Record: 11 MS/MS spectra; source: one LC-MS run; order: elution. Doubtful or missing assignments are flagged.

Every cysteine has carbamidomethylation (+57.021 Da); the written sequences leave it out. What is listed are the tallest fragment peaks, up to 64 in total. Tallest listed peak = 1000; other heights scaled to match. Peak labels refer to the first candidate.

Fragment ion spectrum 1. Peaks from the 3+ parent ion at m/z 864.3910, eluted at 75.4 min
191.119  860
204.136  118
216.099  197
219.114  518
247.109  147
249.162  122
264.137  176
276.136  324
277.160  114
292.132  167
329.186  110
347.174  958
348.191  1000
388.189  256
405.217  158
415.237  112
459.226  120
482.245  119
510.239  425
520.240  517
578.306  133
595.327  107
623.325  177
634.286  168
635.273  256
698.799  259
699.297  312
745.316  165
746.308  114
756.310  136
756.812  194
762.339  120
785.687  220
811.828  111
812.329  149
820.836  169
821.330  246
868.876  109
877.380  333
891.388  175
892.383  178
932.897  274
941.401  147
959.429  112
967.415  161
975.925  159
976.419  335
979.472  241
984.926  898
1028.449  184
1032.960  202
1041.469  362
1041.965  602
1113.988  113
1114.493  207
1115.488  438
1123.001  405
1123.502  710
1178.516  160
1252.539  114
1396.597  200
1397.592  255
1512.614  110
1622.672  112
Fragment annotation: {"204.136": "y2 +GK", "348.191": "y4 +GS", "520.240": "y6 +GD", "634.286": "y7 +N", "762.339": "y8 +Q", "891.388": "y9 +E", "1028.449": "y10 +H", "1115.488": "y11 +S", "1252.539": "y12 +H", "1396.597": "y14 +GS", "698.799": "y14^2", "756.310": "y15^2 +D", "820.836": "y16^2 +E", "877.380": "y17^2 +L", "941.401": "y18^2 +Q", "984.926": "y19^2 +S", "1041.469": "y20^2 +L", "1123.001": "y21^2 +Y", "219.114": "b2 +AF", "347.174": "b3 +Q", "510.239": "b4 +Y", "623.325": "b5 +L", "745.316": "y8-NH3", "811.828": "y16-H2O^2", "812.329": "y16-NH3^2", "932.897": "y18-NH3^2", "975.925": "y19-H2O^2", "976.419": "y19-NH3^2", "1032.960": "y20-NH3^2", "1114.493": "y21-NH3^2", "1178.516": "y22-NH3^2", "1113.988": "b20-NH3^2", "191.119": "a2", "482.245": "a4", "595.327": "a5", "216.099": "internal SQ", "264.137": "internal QY-CO", "276.136": "internal FQ", "292.132": "internal QY", "329.186": "internal LSQ", "405.217": "internal QYL", "699.297": "y14^2 13C", "756.812": "y15^2 13C", "1041.965": "y20^2 13C", "1123.502": "y21^2 13C", "1397.592": "y14 13C"}
Suggested sequence: AFQYLSQLEDGSHSHEQNGDGSGK
Certainty: almost certain, 99%
Modifications: none; Monoisotopic mass: 2590.1320 Da; Precursor error: +7.4 ppm; From protein: Cuticular protein, putative (8026846, B7PA48); Protein positions: 33-56; Order not shown by the fragments: A1-F2, G11-S12, G19-D20, G21-S22, G23-K24

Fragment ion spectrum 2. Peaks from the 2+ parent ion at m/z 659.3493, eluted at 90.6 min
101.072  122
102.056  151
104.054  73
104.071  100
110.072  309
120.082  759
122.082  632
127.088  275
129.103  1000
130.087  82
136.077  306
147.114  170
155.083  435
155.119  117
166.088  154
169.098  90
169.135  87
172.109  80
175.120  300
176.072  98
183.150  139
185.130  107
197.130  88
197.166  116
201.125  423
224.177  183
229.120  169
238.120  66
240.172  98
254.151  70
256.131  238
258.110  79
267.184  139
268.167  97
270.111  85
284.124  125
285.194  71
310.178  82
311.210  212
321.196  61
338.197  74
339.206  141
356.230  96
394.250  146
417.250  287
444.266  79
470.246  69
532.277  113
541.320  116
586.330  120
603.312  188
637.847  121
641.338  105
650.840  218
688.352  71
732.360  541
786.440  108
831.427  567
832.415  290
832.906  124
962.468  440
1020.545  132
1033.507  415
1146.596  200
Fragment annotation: {"175.120": "y1 +R", "417.250": "y3 +LE", "532.277": "y4 +D", "603.312": "y5 +A", "732.360": "y6 +E", "831.427": "y7 +V", "962.468": "y8 +M", "1033.507": "y9 +A", "1146.596": "y10 +L", "172.109": "b1 +[+43.0058]-K", "285.194": "b2 +L", "356.230": "b3 +A", "267.184": "b2-H2O", "268.167": "b2-NH3", "339.206": "b3-NH3", "470.246": "b4-NH3", "650.840": "p-NH3^2", "102.056": "imm E", "104.054": "imm M"}
Suggested sequence: [+43.0058]-KLAMVEADLER
Certainty: more likely than not, 80%
Not ruled out: K[+43.0058]LAMVEADLER (less likely, 5%)
The doubt is over which residue is modified.

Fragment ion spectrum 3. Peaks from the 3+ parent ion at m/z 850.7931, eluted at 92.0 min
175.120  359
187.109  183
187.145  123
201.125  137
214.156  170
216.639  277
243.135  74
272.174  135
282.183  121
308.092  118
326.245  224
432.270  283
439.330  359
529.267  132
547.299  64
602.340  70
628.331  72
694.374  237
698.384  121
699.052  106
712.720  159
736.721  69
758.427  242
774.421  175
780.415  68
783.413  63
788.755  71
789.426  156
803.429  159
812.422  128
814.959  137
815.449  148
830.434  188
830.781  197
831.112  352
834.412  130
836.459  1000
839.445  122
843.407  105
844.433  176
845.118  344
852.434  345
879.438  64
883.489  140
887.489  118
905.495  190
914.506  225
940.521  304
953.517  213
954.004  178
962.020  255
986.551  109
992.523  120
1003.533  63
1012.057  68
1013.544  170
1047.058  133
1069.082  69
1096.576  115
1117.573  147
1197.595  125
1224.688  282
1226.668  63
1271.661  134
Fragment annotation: {"175.120": "y1 +R", "432.270": "y3 +TR", "216.639": "y3^2", "547.299": "y4 +D", "789.426": "y6 +LE", "694.374": "y12^2", "836.459": "y14^2 +LK[+43.0058]", "962.020": "y16^2 +NH", "788.755": "y20^3", "187.109": "b2 +VS", "529.267": "b5 +LDN", "628.331": "b6 +V", "879.438": "b8 +NH", "992.523": "b9 +L", "1117.573": "y19-NH3^2", "282.183": "b3-H2O", "845.118": "p-NH3^3"}
Suggested sequence: VSLDNVNHLK[+43.0058]GQLATQLEDTRR
Certainty: less likely, 35%
Not ruled out: something unlisted (more likely than not, 65%)

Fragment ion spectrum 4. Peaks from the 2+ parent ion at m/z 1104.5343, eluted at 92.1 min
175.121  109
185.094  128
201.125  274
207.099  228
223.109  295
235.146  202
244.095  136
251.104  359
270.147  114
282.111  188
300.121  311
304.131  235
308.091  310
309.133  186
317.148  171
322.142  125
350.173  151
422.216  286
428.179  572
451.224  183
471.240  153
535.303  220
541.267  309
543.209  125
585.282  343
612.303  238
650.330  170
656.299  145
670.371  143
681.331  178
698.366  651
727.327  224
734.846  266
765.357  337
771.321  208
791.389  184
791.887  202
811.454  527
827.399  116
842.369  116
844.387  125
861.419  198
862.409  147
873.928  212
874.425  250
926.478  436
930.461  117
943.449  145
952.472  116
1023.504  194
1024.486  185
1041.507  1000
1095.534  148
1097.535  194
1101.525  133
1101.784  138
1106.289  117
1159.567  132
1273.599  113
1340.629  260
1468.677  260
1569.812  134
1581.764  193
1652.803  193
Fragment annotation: {"207.099": "y2 +TS", "471.240": "b4", "585.282": "b5 +N", "698.366": "b6 +I", "811.454": "b7 +I", "926.478": "b8 +D", "1041.507": "b9 +D", "1340.629": "b12 +PSD", "1468.677": "b13 +Q", "734.846": "b13^2", "1581.764": "b14 +L", "791.389": "b14^2", "1652.803": "b15 +A", "451.224": "y4-H2O", "1023.504": "b9-H2O", "1024.486": "b9-NH3", "861.419": "b16-H2O^2", "943.449": "b17-NH3^2", "670.371": "a6", "1095.534": "p-H2O^2", "185.094": "internal PS", "201.125": "internal VT", "223.109": "internal SY-CO", "244.095": "internal DQ", "251.104": "internal SY", "282.111": "internal DPS-H2O", "300.121": "internal DPS", "304.131": "internal ASY-H2O", "309.133": "internal GHN", "322.142": "internal ASY", "350.173": "internal SYV", "422.216": "internal IGHN", "428.179": "internal PSDQ", "541.267": "internal PSDQL", "612.303": "internal PSDQLA", "791.887": "b14^2 13C"}
Suggested sequence: YIGHNIIDDPSDQLASYVTS
Certainty: almost certain, 99%
Modifications: none; Monoisotopic mass: 2207.0382 Da; Precursor error: +7.2 ppm; Order not shown by the fragments: Y1-H4, P10-D12, S16-V18, T19-S20

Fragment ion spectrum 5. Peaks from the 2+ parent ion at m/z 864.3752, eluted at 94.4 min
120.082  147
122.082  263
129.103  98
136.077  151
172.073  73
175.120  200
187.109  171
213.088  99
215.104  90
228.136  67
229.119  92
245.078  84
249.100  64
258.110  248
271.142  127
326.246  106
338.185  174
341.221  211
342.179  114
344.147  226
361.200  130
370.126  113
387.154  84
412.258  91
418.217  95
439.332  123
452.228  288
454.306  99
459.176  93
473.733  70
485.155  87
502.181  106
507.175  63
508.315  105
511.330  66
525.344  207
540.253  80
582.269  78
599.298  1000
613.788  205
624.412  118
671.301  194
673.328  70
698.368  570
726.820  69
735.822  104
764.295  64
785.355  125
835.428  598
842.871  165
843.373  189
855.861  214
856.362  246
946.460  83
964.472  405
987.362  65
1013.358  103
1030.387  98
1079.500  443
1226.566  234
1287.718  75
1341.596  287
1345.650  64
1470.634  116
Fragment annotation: {"175.120": "y1 +R", "338.185": "y2 +Y", "452.228": "y3 +N", "599.298": "y4 +F", "698.368": "y5 +V", "835.428": "y6 +H", "418.217": "y6^2", "964.472": "y7 +E", "1079.500": "y8 +D", "540.253": "y8^2", "1226.566": "y9 +F", "613.788": "y9^2", "1341.596": "y10 +D", "671.301": "y10^2", "1470.634": "y11 +E", "735.822": "y11^2", "785.355": "y12^2 +V", "258.110": "b2 +[+43.0058]-DV", "387.154": "b3 +E", "502.181": "b4 +D", "1030.387": "b8", "582.269": "y4-NH3", "946.460": "y7-H2O", "473.733": "y7-H2O^2", "726.820": "y11-H2O^2", "855.861": "p-NH3^2", "229.119": "internal VE", "245.078": "internal ED", "344.147": "internal VED", "507.175": "internal EDFD", "120.082": "imm F", "136.077": "imm Y", "856.362": "p-NH3^2 13C"}
Suggested sequence: [+43.0058]-DVEDFDEHVFNYR
Certainty: highly likely, 85%
Not ruled out: something unlisted (less likely, 15%)
Modifications: carbamylation on the N-terminus; Monoisotopic mass: 1726.7223 Da; Precursor error: +7.8 ppm; From protein: Putative vitellogenin-1 (A0A4D5RGV6); Protein positions: 81-93; Order not shown by the fragments: none

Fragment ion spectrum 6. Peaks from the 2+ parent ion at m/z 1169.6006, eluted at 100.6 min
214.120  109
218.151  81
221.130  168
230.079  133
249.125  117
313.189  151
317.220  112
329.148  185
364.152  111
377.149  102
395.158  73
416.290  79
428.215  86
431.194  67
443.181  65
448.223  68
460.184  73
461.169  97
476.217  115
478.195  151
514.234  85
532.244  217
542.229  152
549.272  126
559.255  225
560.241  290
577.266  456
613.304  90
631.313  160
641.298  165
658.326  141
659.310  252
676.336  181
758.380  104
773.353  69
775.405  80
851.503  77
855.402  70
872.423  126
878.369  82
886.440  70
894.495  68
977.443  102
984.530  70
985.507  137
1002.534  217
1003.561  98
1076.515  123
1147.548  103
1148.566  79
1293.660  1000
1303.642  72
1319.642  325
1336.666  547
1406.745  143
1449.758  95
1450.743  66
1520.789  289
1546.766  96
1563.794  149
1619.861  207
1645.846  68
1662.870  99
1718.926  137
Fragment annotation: {"218.151": "y2 +AK", "317.220": "y3 +V", "416.290": "y4 +V", "894.495": "y7 +CFK[+43.0058]", "1336.666": "y11", "1449.758": "y12 +L", "1563.794": "y13 +N", "1662.870": "y14 +V", "249.125": "b2 +TF", "364.152": "b3 +D", "478.195": "b4 +N", "577.266": "b5 +V", "676.336": "b6 +V", "775.405": "b7 +V", "1002.534": "b9 +NL", "1319.642": "y11-NH3", "1546.766": "y13-NH3", "1645.846": "y14-NH3", "460.184": "b4-H2O", "461.169": "b4-NH3", "559.255": "b5-H2O", "560.241": "b5-NH3", "658.326": "b6-H2O", "659.310": "b6-NH3", "758.380": "b7-NH3", "872.423": "b8-NH3", "984.530": "b9-H2O", "985.507": "b9-NH3", "221.130": "a2", "549.272": "a5", "214.120": "internal NV", "230.079": "internal DN", "313.189": "internal NVV", "329.148": "internal DNV", "377.149": "internal FDN", "428.215": "internal DNVV", "443.181": "internal PETD", "476.217": "internal FDNV"}
Suggested sequence: TFDNVVVNLPETDCFK[+43.0058]VVAK
Certainty: highly likely, 90%
Modifications: carbamylation on K16; Monoisotopic mass: 2337.1675 Da; Precursor error: +8.2 ppm; Order not shown by the fragments: T1-F2, P10-D13, C14-K16, A19-K20

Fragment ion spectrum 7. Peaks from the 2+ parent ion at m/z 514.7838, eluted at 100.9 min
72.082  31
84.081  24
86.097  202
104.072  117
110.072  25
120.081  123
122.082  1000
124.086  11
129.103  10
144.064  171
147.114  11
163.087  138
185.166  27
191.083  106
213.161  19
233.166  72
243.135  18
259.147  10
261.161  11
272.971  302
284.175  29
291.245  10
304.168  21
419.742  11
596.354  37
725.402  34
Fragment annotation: {"147.114": "y1 +K", "284.175": "y2 +H", "596.354": "y5 +AIQ", "725.402": "y6 +E", "419.742": "y7^2 +L", "191.083": "b1 +[+43.0058]-F", "304.168": "b2 +L", "129.103": "y1-H2O", "163.087": "a1", "84.081": "imm K-NH3", "86.097": "imm L/I", "110.072": "imm H", "120.081": "imm F"}
Suggested sequence: [+43.0058]-FLEAIQHK
Certainty: more likely than not, 75%
Not ruled out: something unlisted (less likely, 25%)

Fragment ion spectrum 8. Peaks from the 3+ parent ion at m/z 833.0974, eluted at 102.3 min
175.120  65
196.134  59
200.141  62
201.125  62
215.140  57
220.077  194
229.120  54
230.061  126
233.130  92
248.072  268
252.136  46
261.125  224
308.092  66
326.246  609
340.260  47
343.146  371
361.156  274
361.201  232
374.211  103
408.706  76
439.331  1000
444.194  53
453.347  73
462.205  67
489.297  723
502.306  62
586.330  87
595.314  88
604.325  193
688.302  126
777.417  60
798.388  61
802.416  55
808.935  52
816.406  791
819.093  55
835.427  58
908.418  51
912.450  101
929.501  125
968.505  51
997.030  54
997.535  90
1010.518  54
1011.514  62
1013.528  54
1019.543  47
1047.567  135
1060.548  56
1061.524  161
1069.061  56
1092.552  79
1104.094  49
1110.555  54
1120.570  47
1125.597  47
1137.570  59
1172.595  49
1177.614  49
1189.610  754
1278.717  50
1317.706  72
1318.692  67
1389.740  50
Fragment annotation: {"489.297": "y3 +WRK", "604.325": "y4 +D", "816.406": "y6 +PD", "408.706": "y6^2", "929.501": "y7 +I", "1092.552": "y8 +Y", "1189.610": "y9 +P", "595.314": "y9^2", "1317.706": "y10 +K", "808.935": "y13^2 +DLA", "1069.061": "y17^2", "1125.597": "y18^2 +L", "248.072": "b2 +CS", "361.156": "b3 +L", "462.205": "b4 +T", "798.388": "y6-H2O", "1172.595": "y9-NH3", "1060.548": "y17-NH3^2", "230.061": "b2-H2O", "343.146": "b3-H2O", "444.194": "b4-H2O", "220.077": "a2", "200.141": "internal AK", "201.125": "internal SL", "215.140": "internal LT", "229.120": "internal DL", "233.130": "internal PY-CO", "261.125": "internal PY", "374.211": "internal PYI", "502.306": "internal KPYI"}
Suggested sequence: CSLTTFK[+43.0058]DLAKPYIPDDWRK
Certainty: more likely than not, 80%
Not ruled out: CSLTTFKDLAK[+43.0058]PYIPDDWRK (less likely, 10%)
The doubt is over which residue is modified.

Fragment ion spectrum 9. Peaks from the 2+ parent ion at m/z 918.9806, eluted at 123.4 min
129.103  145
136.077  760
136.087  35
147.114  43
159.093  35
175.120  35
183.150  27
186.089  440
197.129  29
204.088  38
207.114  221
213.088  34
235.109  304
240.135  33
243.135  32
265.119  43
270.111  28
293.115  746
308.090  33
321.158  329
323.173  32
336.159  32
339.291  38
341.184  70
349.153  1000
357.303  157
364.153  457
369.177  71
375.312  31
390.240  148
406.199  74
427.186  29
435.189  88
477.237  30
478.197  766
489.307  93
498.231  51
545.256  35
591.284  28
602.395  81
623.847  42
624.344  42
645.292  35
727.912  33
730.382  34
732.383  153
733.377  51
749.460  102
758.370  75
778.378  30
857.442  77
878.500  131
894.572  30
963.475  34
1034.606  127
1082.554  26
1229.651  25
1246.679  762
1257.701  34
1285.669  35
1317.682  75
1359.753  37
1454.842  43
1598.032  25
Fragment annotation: {"147.114": "y1 +K", "390.240": "y4 +GSV", "489.307": "y5 +V", "602.395": "y6 +L", "749.460": "y7 +F", "878.500": "y8 +E", "1034.606": "y10 +GV", "1246.679": "y12 +PD", "623.847": "y12^2", "1359.753": "y13 +L", "186.089": "b2 +[+43.0058]-AA", "349.153": "b3 +Y", "478.197": "b4 +E", "591.284": "b5 +L", "129.103": "y1-H2O", "1229.651": "y12-NH3", "321.158": "a3", "207.114": "internal AY-CO", "213.088": "internal PD", "235.109": "internal AY", "243.135": "internal EL", "265.119": "internal YE-CO", "270.111": "internal PDG", "293.115": "internal YE", "364.153": "internal AYE", "369.177": "internal PDGV", "406.199": "internal YEL", "477.237": "internal AYEL", "645.292": "internal PDGVEF", "136.077": "imm Y", "624.344": "y12^2 13C"}
Suggested sequence: [+43.0058]-AAYELPDGVEFLVGSVK
Certainty: highly likely, 90%
Modifications: carbamylation on the N-terminus; Monoisotopic mass: 1835.9305 Da; Precursor error: +8.8 ppm; From protein: Cuticular protein, putative (IscW_ISCW006422, B7PLC7); Protein positions: 58-74; Order not shown by the fragments: A1-A2, P6-D7, G8-V9, G14-V16

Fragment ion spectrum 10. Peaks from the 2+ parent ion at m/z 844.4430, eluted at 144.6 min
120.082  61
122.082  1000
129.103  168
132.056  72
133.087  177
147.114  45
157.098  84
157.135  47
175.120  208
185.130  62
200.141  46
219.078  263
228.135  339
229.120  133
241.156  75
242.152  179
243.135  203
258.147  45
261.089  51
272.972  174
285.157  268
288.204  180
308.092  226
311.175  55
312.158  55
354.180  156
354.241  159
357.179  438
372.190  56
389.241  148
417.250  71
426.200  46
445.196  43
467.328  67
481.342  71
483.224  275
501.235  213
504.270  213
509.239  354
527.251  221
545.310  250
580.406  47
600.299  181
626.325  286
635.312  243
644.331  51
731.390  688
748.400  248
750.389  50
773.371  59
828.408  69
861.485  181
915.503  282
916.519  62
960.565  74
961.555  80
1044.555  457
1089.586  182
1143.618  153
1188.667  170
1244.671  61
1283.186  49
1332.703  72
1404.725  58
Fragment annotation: {"175.120": "y1 +R", "288.204": "y2 +I", "417.250": "y3 +E", "545.310": "y4 +Q", "731.390": "y5 +W", "915.503": "y7 +AI", "1044.555": "y8 +E", "1143.618": "y9 +V", "1244.671": "y10 +T", "228.135": "b2 +[+43.0058]-AL", "357.179": "b3 +E", "644.331": "b6 +STV", "773.371": "b7 +E", "426.200": "b4-H2O", "527.251": "b5-H2O", "626.325": "b6-H2O", "200.141": "a2"}
Suggested sequence: [+43.0058]-ALESTVEAIWQEIR
Certainty: highly likely, 85%
Not ruled out: something unlisted (less likely, 15%)
Modifications: carbamylation on the N-terminus; Monoisotopic mass: 1686.8577 Da; Precursor error: +8.1 ppm; From protein: Talin, putative (IscW_ISCW023338, B7QM86); Protein positions: 2215-2228; Order not shown by the fragments: A1-L2, A8-I9

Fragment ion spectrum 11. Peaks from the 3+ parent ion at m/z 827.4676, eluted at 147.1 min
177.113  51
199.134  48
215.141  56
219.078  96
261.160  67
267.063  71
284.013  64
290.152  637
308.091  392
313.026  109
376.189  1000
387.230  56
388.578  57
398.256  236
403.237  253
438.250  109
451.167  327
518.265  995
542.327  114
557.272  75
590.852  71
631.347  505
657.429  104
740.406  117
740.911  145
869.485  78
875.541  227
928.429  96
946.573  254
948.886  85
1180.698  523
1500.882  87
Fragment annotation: {"657.429": "y6", "875.541": "y8 +AF", "946.573": "y9 +A", "542.327": "y10^2 +H", "1180.698": "y11 +P", "590.852": "y11^2", "740.406": "y14^2 +ANN", "290.152": "b2 +[+43.0058]-VF", "403.237": "b3 +L", "518.265": "b4 +D", "631.347": "b5 +L", "261.160": "internal FL", "376.189": "internal FLD", "740.911": "y14^2 13C"}
Suggested sequence: [+43.0058]-VFLDLLSAVANNPHAAFGLQLVK
Certainty: about even, 40%
Not ruled out: something unlisted (about even, 60%)

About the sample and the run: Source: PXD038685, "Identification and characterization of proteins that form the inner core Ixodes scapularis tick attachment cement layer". The study's record names Ixodes scapularis and Oryctolagus cuniculus. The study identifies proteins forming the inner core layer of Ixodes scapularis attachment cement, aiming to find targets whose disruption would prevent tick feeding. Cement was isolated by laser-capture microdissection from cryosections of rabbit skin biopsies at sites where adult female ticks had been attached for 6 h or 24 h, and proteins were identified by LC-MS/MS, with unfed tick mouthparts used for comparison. The sample: extract: urea protein extract, trypsin digest. Digestion of the proteins employed trypsin. What were the spectra measured on? Q Exactive HF.